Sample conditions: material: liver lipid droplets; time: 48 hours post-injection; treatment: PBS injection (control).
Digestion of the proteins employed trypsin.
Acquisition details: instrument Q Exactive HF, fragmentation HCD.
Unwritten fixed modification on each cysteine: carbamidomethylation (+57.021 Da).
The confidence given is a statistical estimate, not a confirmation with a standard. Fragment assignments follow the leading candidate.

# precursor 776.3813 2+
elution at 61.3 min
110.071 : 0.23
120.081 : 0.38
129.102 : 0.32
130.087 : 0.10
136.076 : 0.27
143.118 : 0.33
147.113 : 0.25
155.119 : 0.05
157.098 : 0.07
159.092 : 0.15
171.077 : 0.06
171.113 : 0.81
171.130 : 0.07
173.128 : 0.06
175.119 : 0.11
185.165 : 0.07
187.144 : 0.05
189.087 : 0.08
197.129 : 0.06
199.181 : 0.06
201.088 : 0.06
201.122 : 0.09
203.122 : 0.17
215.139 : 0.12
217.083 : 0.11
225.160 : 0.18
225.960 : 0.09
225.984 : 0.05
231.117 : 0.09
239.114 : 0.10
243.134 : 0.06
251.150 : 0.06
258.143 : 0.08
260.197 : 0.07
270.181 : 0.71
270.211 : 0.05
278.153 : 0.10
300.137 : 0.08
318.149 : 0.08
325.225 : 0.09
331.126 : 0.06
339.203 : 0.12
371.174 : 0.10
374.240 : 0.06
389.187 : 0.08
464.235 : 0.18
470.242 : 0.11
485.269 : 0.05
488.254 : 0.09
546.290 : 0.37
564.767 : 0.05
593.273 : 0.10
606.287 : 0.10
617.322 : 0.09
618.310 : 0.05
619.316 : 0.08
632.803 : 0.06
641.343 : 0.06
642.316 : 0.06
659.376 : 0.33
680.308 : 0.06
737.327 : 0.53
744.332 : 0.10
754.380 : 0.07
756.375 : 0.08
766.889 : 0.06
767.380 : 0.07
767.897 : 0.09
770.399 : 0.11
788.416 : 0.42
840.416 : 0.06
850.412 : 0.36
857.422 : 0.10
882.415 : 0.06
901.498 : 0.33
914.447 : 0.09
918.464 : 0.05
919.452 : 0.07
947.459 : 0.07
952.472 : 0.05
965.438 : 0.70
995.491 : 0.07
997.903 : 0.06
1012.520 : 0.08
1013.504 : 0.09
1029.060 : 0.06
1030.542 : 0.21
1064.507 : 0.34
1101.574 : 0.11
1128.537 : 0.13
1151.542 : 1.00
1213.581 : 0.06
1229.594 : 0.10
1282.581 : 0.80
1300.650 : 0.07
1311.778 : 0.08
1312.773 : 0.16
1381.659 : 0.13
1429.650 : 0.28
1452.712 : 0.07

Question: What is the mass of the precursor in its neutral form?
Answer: 1550.748 Da. Working: subtract the proton mass 1.00728 from the m/z, then multiply by 2.

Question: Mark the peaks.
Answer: 147.113 is y1, 278.153 is y2, 464.235 is y3, 593.273 is y4, 680.308 is y5, 737.327 is y6, 850.412 is y7, 965.438 is y8, 1064.507 is y9, 1151.542 is y10, 1282.581 is y11, 1381.659 is y12, 171.113 is b2, 270.181 is b3, 488.254 is b5, 129.102 is y1-18, 130.087 is y1-17, 470.242 is b5-18, 143.118 is a2, 767.380 is parent-18^2, 189.087 is internal SE-28, 203.122 is internal VM-28, 217.083 is internal SE, 231.117 is internal VM, 258.143 is internal LGS, 300.137 is internal VMS-18, 318.149 is internal VMS, 389.187 is internal AVMS, 159.092 is immonium W

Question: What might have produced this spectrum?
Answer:
  VAVMSVDLGSEWMK (0.99)